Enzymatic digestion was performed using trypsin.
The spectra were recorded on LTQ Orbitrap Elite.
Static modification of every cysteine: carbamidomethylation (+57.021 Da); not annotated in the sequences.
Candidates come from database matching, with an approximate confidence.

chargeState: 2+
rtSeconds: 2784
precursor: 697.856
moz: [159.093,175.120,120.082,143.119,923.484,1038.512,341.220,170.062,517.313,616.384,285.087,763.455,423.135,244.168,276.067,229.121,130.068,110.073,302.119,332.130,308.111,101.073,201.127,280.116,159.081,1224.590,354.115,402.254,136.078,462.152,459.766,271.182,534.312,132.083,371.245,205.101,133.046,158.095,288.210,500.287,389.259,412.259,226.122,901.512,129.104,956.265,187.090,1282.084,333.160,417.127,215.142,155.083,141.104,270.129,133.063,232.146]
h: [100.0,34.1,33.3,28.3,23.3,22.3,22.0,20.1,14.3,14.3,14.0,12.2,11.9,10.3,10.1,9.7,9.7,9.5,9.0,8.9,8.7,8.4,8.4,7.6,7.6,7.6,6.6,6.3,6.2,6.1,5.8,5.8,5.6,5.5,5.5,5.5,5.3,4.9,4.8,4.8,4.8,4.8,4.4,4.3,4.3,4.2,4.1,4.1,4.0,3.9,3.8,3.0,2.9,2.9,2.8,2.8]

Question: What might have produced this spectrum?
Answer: GIWDCFVQTLR
Est. probability: 0.99

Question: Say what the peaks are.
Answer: {"159.093": "imm W", "175.120": "y1", "120.082": "imm F", "143.119": "a2", "923.484": "y7", "1038.512": "y8", "517.313": "y4", "616.384": "y5", "763.455": "y6", "423.135": "DCF internal", "276.067": "DC internal", "308.111": "CF internal", "101.073": "imm Q", "280.116": "CF-CO internal", "1224.590": "y9", "271.182": "y2-NH3", "371.245": "y3-H2O", "133.046": "imm C(cam)", "158.095": "y1-NH3", "500.287": "y4-NH3", "215.142": "TL internal"}